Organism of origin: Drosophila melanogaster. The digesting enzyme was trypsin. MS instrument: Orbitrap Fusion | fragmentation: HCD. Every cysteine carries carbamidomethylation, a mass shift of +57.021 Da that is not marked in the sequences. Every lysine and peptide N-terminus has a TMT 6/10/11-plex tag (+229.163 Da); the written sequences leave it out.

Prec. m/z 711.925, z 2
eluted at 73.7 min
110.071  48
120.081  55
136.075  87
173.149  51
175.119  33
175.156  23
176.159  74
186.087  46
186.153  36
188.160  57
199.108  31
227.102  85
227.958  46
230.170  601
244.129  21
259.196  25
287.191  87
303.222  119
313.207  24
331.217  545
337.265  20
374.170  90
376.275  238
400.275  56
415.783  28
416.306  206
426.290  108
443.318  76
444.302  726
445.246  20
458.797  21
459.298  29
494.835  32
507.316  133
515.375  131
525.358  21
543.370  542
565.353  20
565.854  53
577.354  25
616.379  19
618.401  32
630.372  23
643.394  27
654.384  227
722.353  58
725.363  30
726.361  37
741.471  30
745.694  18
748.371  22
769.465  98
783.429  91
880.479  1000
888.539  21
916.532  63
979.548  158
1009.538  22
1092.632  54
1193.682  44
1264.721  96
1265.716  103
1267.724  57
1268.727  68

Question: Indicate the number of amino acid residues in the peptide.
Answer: It has 8 residues.

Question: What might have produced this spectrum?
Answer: TIVPEFMK
P(correct): 99%

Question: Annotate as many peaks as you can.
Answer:
  120.081 immonium F
  199.108 internal-PE-CO
  227.102 internal-PE
  230.170 whole tag
  303.222 a1
  331.217 b1
  374.170 internal-PEF
  376.275 y1
  416.306 a2
  426.290 b2-H2O
  444.302 b2
  507.316 y2
  515.375 a3
  525.358 b3-H2O
  543.370 b3
  654.384 y3
  741.471 a5
  769.465 b5
  783.429 y4
  880.479 y5
  888.539 a6
  916.532 b6
  979.548 y6
  1092.632 y7

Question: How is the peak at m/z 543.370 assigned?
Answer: m/z 543.370 is assigned as b3, that is, the first 3 residues (TIV), charge 1+.

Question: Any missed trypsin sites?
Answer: Zero missed sites.